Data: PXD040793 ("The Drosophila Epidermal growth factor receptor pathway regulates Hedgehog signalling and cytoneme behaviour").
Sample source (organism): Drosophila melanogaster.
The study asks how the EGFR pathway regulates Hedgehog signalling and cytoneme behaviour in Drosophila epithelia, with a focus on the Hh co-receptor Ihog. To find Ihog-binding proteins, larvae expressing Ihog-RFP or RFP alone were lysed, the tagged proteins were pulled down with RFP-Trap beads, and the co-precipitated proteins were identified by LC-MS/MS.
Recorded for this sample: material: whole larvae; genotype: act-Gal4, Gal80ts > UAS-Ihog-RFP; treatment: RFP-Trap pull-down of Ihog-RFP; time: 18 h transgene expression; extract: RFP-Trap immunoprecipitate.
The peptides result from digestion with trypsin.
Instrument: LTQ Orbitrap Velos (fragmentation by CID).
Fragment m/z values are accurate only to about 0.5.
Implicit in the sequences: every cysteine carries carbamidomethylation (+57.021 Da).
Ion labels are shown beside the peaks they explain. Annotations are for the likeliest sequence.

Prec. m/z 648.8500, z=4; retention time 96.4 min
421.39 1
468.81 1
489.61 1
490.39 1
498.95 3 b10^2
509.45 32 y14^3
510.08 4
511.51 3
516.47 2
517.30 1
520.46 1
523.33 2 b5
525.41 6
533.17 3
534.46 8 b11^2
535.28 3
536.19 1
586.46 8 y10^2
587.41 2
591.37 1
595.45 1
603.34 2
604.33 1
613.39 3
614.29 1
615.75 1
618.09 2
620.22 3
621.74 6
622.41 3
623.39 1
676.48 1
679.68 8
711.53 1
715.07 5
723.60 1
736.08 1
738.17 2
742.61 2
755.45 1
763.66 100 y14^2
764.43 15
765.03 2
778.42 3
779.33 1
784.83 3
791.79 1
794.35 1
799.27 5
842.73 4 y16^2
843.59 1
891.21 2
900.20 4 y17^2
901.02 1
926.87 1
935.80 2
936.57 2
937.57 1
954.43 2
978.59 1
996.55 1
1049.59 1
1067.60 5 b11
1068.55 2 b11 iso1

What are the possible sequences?
KLPAIAEADSAPADAPSRPLGIFER
Chance of being right: 99%

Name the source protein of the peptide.
Mf5 protein (Mf, Q9VFC7), residues 231 to 255 (other genes whose proteins hold it: 1).